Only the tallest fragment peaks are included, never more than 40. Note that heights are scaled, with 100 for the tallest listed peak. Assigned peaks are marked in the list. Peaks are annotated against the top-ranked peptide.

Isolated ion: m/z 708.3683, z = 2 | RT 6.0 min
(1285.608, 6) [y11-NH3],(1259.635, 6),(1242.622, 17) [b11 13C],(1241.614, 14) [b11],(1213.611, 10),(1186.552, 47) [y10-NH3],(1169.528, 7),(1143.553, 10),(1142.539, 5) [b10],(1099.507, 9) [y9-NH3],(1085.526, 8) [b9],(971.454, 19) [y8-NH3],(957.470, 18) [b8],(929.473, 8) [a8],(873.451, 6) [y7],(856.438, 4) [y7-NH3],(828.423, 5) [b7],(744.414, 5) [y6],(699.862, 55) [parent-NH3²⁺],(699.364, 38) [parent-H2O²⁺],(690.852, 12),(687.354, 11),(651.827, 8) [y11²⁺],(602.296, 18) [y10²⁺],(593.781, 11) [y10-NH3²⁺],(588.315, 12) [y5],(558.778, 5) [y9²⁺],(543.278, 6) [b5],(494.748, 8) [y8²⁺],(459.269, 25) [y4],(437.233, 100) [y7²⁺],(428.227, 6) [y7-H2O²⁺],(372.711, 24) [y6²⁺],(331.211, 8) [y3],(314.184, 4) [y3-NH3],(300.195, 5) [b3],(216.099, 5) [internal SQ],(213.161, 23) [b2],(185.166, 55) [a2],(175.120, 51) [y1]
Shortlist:
1. LVSQDEREQGVR, 99%
Theoretical neutral mass: 1414.7165 Da
Precursor error: +3.9 ppm
Matched intensity: 92%
Backbone bonds with an ion: 11 of 11
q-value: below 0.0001
Protein match: 3-dehydroquinate synthase (aroB, A0A8S0W3E5)
Residues: 232-243
Measured neutral mass: 1414.722 Da
Stretches of unproven order: none

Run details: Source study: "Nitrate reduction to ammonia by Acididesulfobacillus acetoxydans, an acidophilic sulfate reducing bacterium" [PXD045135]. The origin of the sample is Acididesulfobacillus acetoxydans. Sample details: strain: DSM 29876; material: cells; medium: anoxic basal medium with glycerol and yeast extract; time: mid-exponential phase; treatment: sulfate as electron acceptor (20 mM sulfate). Digest: trypsin. Instrument and fragmentation method: Orbitrap Exploris 480, HCD.